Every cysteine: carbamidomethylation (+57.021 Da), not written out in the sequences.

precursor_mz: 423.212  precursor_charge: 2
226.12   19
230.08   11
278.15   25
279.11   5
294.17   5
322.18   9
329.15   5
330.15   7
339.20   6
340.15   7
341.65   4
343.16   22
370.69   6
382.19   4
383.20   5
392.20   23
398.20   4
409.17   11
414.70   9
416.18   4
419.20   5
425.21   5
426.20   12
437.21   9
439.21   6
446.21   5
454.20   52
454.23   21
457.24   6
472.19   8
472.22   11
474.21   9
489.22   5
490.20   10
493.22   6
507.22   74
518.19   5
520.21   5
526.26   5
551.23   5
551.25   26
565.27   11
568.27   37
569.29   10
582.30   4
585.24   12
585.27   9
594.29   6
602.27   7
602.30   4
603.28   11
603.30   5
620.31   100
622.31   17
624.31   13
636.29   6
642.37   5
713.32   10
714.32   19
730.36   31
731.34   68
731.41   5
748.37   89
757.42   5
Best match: PQIDNMK
Conf.: 98%
Molecular formula: C35H60N10O12S; Share of listed intensity explained: 64%; Cleavages seen: 5 of 6; Neutral mass: 844.409 Da; Specificity: one end was not made by the enzyme
Peak annotations:
278.15	y2 +MK
392.20	y3 +N
507.22	y4 +D
620.31	y5 +I
748.37	y6 +Q
226.12	b2 +PQ
339.20	b3 +I
454.23	b4 +D
568.27	b5 +N
490.20	y4-NH3
602.30	y5-H2O
603.28	y5-NH3
730.36	y6-H2O
731.34	y6-NH3
322.18	b3-NH3
437.21	b4-NH3
551.25	b5-NH3
414.70	p-NH3++
230.08	internal DN
343.16	internal IDN
474.21	internal IDNM

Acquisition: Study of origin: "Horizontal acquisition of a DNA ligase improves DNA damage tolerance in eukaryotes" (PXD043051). The material is from Adineta vaga. Experimental condition: material: whole animal soluble protein extract. Digestion was done with trypsin. The measurements were made on timsTOF Pro.